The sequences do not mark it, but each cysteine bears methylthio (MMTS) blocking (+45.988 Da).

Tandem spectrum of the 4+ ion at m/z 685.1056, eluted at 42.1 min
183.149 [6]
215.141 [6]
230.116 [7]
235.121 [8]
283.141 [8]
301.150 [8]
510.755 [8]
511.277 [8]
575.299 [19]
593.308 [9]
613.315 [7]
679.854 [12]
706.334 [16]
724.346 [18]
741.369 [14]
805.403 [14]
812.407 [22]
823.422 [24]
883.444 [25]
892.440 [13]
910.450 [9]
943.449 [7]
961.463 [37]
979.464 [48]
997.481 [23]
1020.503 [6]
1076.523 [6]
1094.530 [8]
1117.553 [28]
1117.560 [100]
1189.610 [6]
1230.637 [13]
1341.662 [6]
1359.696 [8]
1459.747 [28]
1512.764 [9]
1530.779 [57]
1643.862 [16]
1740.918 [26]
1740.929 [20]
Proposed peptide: ELNVHMVSSPLATQIPHAAGAGYAFR, 99%
Mods: none
Formula: C122H189N35O35S
Error: +4.6 ppm
Share of listed intensity explained: 74%
Protein: 2-oxoisovalerate dehydrogenase subunit alpha (Tb10.70.7550, Q38CH4)
Residues: 169-194
Taxon: Trypanosoma brucei
Neutral mass: 2736.393 Da
Peak labels:
- 215.14: a2
- 230.12: internal-TQ
- 235.12: internal-PH
- 283.14: internal-ATQ-H2O
- 301.15: internal-ATQ
- 510.76: y10++
- 575.30: b5-H2O
- 593.31: b5
- 613.32: y5
- 679.85: y13++
- 706.33: b6-H2O
- 724.35: b6
- 741.37: y7
- 805.40: b7-H2O
- 812.41: y8
- 823.42: b7
- 883.44: y9
- 892.44: b8-H2O
- 910.45: b8
- 979.46: b9-H2O
- 997.48: b9
- 1020.50: y10
- 1076.52: b10-H2O
- 1094.53: b10
- 1117.55: y11
- 1189.61: b11-H2O
- 1230.64: y12
- 1341.66: y13-NH3
- 1459.75: y14
- 1512.76: y15-H2O
- 1530.78: y15
- 1643.86: y16
- 1740.92: y17

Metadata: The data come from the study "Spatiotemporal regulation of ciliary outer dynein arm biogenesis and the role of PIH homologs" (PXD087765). The origin of the sample is Trypanosoma brucei. Sample details: genotype: PIH1D1 RNAi knockdown. Proteolysis: trypsin. Note that the instrument was TripleTOF 5600.